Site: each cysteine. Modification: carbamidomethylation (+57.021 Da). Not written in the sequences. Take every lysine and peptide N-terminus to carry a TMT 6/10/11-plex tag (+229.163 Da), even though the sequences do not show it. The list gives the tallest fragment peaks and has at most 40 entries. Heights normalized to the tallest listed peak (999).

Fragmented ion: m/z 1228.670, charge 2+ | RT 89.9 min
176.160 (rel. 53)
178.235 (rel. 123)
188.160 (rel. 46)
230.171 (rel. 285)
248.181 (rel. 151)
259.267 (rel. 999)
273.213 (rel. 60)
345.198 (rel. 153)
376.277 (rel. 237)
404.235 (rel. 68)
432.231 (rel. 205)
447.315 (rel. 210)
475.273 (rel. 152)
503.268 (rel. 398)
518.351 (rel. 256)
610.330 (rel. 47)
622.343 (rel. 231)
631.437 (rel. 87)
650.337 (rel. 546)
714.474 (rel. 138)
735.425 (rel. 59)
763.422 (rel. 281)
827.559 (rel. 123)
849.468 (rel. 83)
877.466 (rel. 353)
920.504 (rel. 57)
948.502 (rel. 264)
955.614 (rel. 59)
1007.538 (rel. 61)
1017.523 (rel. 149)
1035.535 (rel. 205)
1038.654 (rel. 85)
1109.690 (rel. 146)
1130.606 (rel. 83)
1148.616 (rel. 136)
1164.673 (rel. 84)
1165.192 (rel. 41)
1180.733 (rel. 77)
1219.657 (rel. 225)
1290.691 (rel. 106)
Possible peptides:
  DSAFLNASLAAM(+15.99)QLM(+15.99)IAAK | 99%
Formula: C102[13C]8H184N24[15N]2O32S2
Calculated mass: 2455.3220 Da
Intensity explained: 73%
Cleavages seen: 15 of 18
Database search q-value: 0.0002
From protein: Putative NAD(P)H nitroreductase YodC (yodC, P81102)
Organism: Bacillus subtilis
Observed mass: 2455.325 Da
Order not shown by the fragments: M12-M15
Peak labels:
ion	m/z
tag ion	230.171
b1	345.198
y1	376.277
a2	404.235
b2	432.231
y2	447.315
a3	475.273
b3	503.268
y3	518.351
a4	622.343
y4	631.437
b4	650.337
y5-CH4SO	714.474
a5	735.425
b5	763.422
y6-CH4SO	827.559
a6	849.468
b6	877.466
a7	920.504
b7	948.502
y7-CH4SO	955.614
a8	1007.538
b8-H2O	1017.523
b8	1035.535
b9-H2O	1130.606
b9	1148.616
b10	1219.657
b11	1290.691

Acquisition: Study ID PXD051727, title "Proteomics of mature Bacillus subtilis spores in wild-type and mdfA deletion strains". Sample from Bacillus subtilis PY79. The proteins underwent trypsin digestion. The instrument was Orbitrap Fusion.